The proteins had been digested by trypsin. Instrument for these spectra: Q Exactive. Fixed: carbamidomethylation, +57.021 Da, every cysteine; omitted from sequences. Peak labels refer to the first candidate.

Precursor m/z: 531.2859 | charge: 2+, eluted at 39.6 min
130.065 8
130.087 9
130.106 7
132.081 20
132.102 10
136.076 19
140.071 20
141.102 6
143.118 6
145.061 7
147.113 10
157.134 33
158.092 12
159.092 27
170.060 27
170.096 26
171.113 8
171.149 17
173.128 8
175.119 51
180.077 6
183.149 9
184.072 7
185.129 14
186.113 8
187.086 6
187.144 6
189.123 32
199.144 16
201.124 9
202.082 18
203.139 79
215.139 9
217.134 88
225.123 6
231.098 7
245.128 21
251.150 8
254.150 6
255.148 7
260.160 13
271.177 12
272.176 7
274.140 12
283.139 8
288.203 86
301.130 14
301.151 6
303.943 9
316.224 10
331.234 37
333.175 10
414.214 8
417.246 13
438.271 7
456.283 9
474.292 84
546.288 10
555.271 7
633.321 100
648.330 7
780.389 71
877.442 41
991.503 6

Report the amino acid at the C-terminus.
Arginine, symbol R.

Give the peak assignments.
157.134 a2; 158.092 y1-NH3; 175.119 y1; 185.129 b2; 271.177 y2-NH3; 288.203 y2; 417.246 y3; 546.288 y4; 633.321 y5; 780.389 y6; 877.442 y7

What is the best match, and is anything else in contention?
{"LAPFSEELR": 0.99}

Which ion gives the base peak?
Assignment for m/z 633.321: y5, i.e. the last 5 residues (SEELR), charge 1+.

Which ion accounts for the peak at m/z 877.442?
m/z 877.442 represents y7, namely the last 7 residues (PFSEELR), charge 1+.

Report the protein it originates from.
Apolipoprotein A-I (APOA1, A0A9L0RR06), residues 171 to 179.

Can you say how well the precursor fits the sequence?
Since the calculated m/z is 531.2849, the error works out to +1.8 ppm.